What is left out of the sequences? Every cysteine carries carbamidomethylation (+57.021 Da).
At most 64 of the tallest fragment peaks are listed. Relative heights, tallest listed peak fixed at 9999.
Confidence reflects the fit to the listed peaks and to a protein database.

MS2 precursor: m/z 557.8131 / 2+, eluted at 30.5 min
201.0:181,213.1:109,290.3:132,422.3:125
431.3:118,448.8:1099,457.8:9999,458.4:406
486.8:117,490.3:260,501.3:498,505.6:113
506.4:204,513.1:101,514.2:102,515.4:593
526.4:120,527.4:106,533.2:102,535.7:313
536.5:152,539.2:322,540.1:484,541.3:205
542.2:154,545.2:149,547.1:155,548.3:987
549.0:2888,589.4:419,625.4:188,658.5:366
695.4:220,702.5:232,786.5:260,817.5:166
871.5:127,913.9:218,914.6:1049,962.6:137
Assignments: {"y(4)": 490.3, "y(5)": 589.4, "y(6)": 702.5, "y(8)": 914.6, "y(8)++": 457.8, "y(9)++": 501.3, "b(6)": 625.4, "y(8)-H2O++": 448.8, "precursor-H2O++": 549.0}
Proposed peptide: LSPDIVAEHK[+6.0201]
Chance of being right: 99%
Runners-up: nothing close
PTMs: a heavy SILAC label on K10
Calculated monoisotopic mass: 1113.6126 Da
Bond coverage: 5 of 9
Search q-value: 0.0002
Organism: Mus musculus
Neutral mass: 1113.612 Da

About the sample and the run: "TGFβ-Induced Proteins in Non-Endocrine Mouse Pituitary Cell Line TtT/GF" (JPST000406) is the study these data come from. Sampled organism(s): Mus musculus. The sample: strain: TtT/GF; material: cultured cells; silac mix: vehicle (light) and SB431542 TGFβ receptor I inhibitor (heavy); fraction: fraction 10. Proteolytic enzyme: trypsin. The measurements were made on LTQ Orbitrap. Fragment m/z values are accurate only to about 0.5.